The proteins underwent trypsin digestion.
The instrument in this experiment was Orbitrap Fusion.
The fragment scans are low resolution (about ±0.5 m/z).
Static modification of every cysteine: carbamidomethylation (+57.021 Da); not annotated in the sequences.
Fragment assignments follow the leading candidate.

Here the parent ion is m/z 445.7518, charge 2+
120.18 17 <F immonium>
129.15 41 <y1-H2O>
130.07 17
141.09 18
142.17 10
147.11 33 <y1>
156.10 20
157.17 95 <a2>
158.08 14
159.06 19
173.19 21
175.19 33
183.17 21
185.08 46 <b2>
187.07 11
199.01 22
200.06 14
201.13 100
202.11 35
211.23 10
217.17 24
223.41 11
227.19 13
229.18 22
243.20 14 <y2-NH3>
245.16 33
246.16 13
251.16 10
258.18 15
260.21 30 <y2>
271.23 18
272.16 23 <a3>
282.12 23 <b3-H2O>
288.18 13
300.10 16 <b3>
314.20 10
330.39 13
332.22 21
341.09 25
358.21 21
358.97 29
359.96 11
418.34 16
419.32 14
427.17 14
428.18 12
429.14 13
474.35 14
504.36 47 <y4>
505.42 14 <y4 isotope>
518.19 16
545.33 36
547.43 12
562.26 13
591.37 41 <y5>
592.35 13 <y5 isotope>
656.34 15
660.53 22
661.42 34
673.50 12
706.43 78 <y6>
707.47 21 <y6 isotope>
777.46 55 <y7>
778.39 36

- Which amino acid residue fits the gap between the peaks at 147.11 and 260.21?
  It works out to 113.10, which fits leucine or isoleucine (L/I) (residue mass 113.08).

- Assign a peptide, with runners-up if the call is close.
  1. LADSPFIK | secure

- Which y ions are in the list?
  y1, y2, y4, y5, y6 and y7.